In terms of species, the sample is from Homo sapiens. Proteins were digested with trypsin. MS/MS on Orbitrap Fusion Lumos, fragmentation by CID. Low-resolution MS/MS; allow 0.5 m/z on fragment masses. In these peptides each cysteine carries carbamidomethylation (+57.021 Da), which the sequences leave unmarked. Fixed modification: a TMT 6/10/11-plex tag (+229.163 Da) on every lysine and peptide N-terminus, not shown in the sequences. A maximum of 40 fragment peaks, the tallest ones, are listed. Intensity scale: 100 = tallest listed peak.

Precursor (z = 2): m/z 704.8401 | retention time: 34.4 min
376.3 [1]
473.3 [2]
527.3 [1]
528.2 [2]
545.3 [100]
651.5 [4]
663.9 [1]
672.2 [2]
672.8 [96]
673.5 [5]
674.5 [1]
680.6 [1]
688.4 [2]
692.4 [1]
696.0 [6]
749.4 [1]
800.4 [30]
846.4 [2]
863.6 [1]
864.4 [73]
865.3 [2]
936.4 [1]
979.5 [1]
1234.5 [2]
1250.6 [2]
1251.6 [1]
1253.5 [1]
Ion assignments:
* 545.3 = y_5
* 864.4 = b_5
* 696.0 = p-H2O++
* 865.3 = b_5 M+1
* 473.3 = y_8++
Likeliest peptide: SM[+15.9949]VWDPSGER
Reliability: 0.99
PTMs: oxidation on M2 | Elemental formula: C57[13C]4H94N15[15N]O20S | Monoisotopic mass: 1407.6656 Da | Cleavages seen: 2 of 9 | From protein: Aladin (AAAS, Q9NRG9) | Species: Homo sapiens | Precursor neutral mass: 1407.666 Da | Peptide ends: one end was not made by the enzyme | Order not shown by the fragments: S1-M2, V3-D5, P6-R10